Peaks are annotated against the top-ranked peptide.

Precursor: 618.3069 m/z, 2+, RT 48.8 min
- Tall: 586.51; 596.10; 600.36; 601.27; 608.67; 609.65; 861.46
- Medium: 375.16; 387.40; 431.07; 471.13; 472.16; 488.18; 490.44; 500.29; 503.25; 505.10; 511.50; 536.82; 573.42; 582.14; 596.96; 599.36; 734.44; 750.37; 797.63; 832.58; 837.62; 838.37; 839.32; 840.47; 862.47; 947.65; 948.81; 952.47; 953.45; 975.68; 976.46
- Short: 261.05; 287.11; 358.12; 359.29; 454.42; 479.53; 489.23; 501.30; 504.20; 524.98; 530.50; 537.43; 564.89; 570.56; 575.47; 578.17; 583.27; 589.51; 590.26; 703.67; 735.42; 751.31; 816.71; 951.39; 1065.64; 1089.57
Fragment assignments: 261.05 = b2; 358.12 = b3-NH3; 375.16 = b3; 454.42 = b4-H2O; 530.50 = y5; 536.82 = y10²⁺; 861.46 = y8; 862.47 = y8 M+1; 975.68 = y9; 1089.57 = b10
Ranking:
1. YPNPSM(ox)AQLAK, probability 0.95
Elemental formula: C54H86N14O17S; Precursor error: -1.9 ppm; Backbone bonds with an ion: 5 of 10; Species: Thermaerobacillus caldiproteolyticus

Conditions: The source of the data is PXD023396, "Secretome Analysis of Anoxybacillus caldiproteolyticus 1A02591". Sample species: Thermaerobacillus caldiproteolyticus. Conditions of this sample: strain: 1A02591; material: culture supernatant (secretome); medium: casein medium (0.3% casein, 0.2% yeast extract, artificial seawater, pH 7.5); time: 12 h growth at 55°C; extract: TCA/acetone precipitated proteins, trypsin digest; genome: JAEILW000000000. Digestion protease: trypsin. Spectra were recorded on LTQ Orbitrap Elite using CID fragmentation. Low-resolution MS/MS; allow 0.5 m/z on fragment masses.